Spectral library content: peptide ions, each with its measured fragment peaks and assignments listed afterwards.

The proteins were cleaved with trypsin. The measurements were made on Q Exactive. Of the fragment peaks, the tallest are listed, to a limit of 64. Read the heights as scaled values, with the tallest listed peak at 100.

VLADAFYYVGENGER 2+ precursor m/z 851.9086
- 101.0710/9
- 110.0710/24
- 120.0810/26 imm F
- 127.6280/8
- 129.1020/19
- 136.0750/36 imm Y
- 139.4960/11
- 143.1170/14
- 153.1010/8
- 157.1330/10 int LA-CO
- 171.1120/8
- 175.1190/38 y1
- 183.1490/10
- 185.1290/14 int LA
- 185.1640/100 a2
- 187.0710/12 int AD
- 187.1070/17
- 197.2730/8
- 213.1590/73 b2
- 219.1130/9 int AF
- 220.4680/9
- 233.6160/10
- 258.1080/8 int ADA
- 263.7370/9
- 300.0750/11
- 321.1090/10
- 344.4730/25
- 357.1770/10
- 370.4450/14
- 371.1920/13 int LADA
- 377.1880/10
- 391.2330/7
- 399.2250/19 b4
- 399.5210/15
- 405.1780/9 int ADAF
- 432.0910/10
- 442.2630/7 a5
- 447.2060/15
- 470.2580/8 b5
- 475.2230/19 y4
- 504.2410/7
- 589.2750/8
- 600.3490/10
- 604.2710/10 y5
- 661.2890/56 y6
- 676.3100/9
- 708.3660/7
- 760.3580/25 y7
- 821.4490/7
- 822.3480/7
- 860.4220/7
- 861.3960/22
- 921.3880/10
- 923.4190/93 y8
- 1020.4820/13
- 1086.4800/94 y9
- 1091.6030/22
- 1114.5530/9
- 1115.5909/11
- 1233.5480/55 y10
- 1304.5909/22 y11
- 1419.6260/17 y12
- 1420.6121/11
- 1490.6510/25 y13
Confidence in the match: 99%